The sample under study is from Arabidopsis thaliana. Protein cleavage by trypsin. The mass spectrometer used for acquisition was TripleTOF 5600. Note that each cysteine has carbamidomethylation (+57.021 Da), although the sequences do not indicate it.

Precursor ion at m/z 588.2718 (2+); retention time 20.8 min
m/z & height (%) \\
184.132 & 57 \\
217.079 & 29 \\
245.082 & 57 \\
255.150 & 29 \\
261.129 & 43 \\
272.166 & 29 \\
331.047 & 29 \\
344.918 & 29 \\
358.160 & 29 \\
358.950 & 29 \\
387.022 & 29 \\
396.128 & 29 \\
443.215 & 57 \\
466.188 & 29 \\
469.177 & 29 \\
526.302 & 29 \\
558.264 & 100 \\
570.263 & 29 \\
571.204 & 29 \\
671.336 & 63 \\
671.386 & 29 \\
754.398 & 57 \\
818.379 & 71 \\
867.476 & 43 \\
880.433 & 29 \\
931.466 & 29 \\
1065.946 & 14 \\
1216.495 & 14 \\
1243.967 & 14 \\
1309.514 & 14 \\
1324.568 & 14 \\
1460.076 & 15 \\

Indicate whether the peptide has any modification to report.
Yes, oxidation on M4.

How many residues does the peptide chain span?
It has 10 residues.

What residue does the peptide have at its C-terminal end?
Arginine [R].

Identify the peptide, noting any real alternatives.
DELM(+15.99)LDGNPR [0.99]

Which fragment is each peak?
272.166 (y2), 558.264 (y5), 671.336 (y6), 818.379 (y7), 931.466 (y8), 358.160 (b3), 255.150 (y2-17), 217.079 (a2)

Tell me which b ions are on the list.
b3.

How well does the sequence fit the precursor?
The calculated m/z is 588.2717, so the error is +0.2 ppm.

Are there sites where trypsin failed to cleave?
No.

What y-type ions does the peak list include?
y2, y5, y6, y7 and y8.